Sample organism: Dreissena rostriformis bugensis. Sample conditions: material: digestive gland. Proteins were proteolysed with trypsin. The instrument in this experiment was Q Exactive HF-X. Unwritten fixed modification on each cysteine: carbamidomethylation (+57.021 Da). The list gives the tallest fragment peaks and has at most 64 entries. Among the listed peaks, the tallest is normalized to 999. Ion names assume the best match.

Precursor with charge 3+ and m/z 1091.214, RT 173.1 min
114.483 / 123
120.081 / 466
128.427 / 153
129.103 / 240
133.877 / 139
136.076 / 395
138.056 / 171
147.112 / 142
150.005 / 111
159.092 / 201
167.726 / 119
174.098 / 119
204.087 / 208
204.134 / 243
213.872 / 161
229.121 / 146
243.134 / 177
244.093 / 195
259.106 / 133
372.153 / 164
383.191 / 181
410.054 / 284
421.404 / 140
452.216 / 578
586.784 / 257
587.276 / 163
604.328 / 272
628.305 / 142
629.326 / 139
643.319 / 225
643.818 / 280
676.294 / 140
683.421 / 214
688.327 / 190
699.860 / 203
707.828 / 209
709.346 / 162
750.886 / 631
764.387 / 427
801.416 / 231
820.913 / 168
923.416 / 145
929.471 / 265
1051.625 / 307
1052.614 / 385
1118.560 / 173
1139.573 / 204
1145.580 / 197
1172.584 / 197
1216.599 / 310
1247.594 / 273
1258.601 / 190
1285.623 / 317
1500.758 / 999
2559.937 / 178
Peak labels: 1500.758 (y15), 750.886 (y15(2+)), 764.387 (b13(2+)), 1285.623 (b11), 643.818 (b11(2+) M+1), 1247.594 (y12), 604.328 (y6), 929.471 (b8), 586.784 (b10(2+)), 204.134 (y2), 129.103 (y1-H2O), 801.416 (b7), 643.319 (b11(2+)), 699.860 (b12(2+)), 688.327 (b6), 383.191 (int. PGVE), 1118.560 (y11), 820.913 (b14(2+)), 372.153 (int. QQD), 147.112 (y1)
Best candidate: SRDESLLQQDLIEIMPGVEEANSISEALGK
Assignment confidence: good, 90%
Also possible: none
PTMs: none
Elemental formula: C138H231N37O52S
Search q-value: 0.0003
Measured neutral mass: 3270.620 Da
Residues the ladder does not order: S1-L6, Q9-D10, P16-V18, E20-I24, S25-L28